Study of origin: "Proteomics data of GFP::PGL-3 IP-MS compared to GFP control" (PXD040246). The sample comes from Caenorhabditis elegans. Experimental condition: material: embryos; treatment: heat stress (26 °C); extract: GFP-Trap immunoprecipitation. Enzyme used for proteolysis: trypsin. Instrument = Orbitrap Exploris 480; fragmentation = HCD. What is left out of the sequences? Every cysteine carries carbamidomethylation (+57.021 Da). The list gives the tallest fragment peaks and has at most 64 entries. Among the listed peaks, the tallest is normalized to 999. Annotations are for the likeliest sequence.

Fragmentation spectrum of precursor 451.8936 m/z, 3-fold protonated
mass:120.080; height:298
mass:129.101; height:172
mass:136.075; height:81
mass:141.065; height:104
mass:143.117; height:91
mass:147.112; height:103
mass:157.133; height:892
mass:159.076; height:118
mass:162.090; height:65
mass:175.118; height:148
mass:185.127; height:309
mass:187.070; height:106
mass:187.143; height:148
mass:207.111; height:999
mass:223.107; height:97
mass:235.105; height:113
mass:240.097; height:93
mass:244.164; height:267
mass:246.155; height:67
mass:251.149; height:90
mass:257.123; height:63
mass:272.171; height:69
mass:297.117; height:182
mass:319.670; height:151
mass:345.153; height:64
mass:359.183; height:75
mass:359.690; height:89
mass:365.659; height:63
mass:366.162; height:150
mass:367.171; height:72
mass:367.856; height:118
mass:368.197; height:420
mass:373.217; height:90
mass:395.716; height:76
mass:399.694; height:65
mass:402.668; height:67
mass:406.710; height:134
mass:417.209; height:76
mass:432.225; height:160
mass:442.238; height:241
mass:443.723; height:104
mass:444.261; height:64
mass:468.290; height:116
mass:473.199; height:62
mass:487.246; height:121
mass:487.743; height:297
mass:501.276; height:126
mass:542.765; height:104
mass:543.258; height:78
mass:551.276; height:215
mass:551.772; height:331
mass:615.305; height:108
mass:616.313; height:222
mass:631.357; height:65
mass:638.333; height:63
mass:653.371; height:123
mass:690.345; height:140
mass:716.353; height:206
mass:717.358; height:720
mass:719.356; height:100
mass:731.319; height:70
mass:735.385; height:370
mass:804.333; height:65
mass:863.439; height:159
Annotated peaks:
- F immonium, 120.080
- y1+, 175.118
- a2+, 207.111
- b2+, 235.105
- internal QGA, 257.123
- y2+, 272.171
- y5++, 319.670
- b3-H2O+, 345.153
- internal HQT, 367.171
- y6++, 368.197
- y3+, 373.217
- y8++, 432.225
- y9-H2O++, 487.246
- y9-NH3++, 487.743
- y4+, 501.276
- y10-H2O++, 551.276
- y10-NH3++, 551.772
- y5+, 638.333
- y6+, 735.385
- y8+, 863.439
Best match: SFQQGAPHQTPR
Estimated probability: 0.99
Monoisotopic mass: 1352.6585 Da | Mass error: +0.3 ppm | Intensity explained: 40% | Backbone bonds with an ion: 8 of 11 | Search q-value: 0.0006 | Protein's organism: Caenorhabditis elegans | Stretches of unproven order: S1-F2, G5-A6